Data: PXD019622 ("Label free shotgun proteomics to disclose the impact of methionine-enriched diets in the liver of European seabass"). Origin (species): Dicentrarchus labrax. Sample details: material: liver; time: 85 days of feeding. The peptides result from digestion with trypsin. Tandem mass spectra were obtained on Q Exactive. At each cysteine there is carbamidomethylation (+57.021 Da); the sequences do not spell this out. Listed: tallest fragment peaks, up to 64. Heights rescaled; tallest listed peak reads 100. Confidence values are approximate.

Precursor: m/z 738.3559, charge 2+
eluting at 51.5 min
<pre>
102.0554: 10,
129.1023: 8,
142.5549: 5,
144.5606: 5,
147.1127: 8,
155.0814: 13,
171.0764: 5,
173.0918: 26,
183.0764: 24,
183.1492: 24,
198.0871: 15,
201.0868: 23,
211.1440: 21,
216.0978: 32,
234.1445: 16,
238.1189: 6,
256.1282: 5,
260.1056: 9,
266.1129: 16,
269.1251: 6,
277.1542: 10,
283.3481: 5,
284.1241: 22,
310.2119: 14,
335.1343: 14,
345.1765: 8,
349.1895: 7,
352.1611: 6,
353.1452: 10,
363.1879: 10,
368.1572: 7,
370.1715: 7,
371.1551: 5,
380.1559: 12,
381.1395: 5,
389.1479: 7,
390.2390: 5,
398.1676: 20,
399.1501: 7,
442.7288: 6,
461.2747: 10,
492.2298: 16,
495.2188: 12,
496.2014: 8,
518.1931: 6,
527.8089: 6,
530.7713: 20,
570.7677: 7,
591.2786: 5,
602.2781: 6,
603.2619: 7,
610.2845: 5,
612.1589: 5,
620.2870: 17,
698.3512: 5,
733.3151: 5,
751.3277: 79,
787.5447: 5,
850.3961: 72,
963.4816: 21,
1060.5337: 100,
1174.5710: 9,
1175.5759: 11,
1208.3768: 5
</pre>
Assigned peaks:
m/z 147.11: y1
m/z 234.14: y2
m/z 363.19: y3
m/z 492.23: y4
m/z 620.29: y5
m/z 751.33: y6
m/z 850.40: y7
m/z 963.48: y8
m/z 1060.53: y9
m/z 530.77: y9^2
m/z 1174.57: y10
m/z 201.09: b2
m/z 129.10: y1-H2O
m/z 345.18: y3-H2O
m/z 602.28: y5-H2O
m/z 603.26: y5-NH3
m/z 733.32: y6-H2O
m/z 183.08: b2-H2O
m/z 284.12: b3-H2O
m/z 398.17: b4-H2O
m/z 399.15: b4-NH3
m/z 495.22: b5-H2O
m/z 496.20: b5-NH3
m/z 102.06: a1
m/z 173.09: a2
m/z 183.15: PL-CO internal
m/z 198.09: TN-H2O internal
m/z 211.14: PL internal
m/z 216.10: TN internal
m/z 260.11: MQ internal
m/z 310.21: PLV internal
m/z 389.15: MQE internal
m/z 518.19: MQEE internal
m/z 698.35: PLVMQE internal
m/z 1175.58: y10 M+1
Candidate sequences:
1. EATNPLVMQEESK - 99%
Formula: C61H102N16O24S; Monoisotopic mass: 1474.6974 Da; Precursor mass error: -0.1 ppm; Intensity explained: 77%; Cleavages seen: 11 of 12; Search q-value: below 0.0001